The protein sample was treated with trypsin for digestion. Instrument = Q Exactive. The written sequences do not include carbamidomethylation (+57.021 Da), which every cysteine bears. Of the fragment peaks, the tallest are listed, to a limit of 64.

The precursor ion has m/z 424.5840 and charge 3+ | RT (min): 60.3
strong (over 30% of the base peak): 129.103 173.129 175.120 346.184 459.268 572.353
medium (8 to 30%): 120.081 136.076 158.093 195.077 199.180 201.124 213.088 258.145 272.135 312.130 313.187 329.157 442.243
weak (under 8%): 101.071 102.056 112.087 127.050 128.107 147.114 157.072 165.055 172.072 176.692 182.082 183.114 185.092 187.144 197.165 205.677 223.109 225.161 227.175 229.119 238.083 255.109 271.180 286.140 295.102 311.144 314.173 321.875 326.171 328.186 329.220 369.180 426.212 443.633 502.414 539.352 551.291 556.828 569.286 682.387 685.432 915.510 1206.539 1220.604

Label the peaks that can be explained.
175.120 [y1] | 346.184 [y3] | 459.268 [y4] | 572.353 [y5] | 685.432 [y6] | 201.124 [b2] | 258.145 [b3] | 158.093 [y1-NH3] | 272.135 [y2-NH3] | 329.157 [y3-NH3] | 442.243 [y4-NH3] | 183.114 [b2-H2O] | 569.286 [b6-H2O] | 682.387 [b7-H2O] | 173.129 [a2] | 172.072 [GN internal] | 199.180 [LI-CO internal] | 227.175 [LI internal] | 229.119 [VE internal] | 286.140 [GVE internal] | 102.056 [immonium E] | 112.087 [immonium R-NH3]

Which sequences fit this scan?
1) SLGVETLILGNR	99%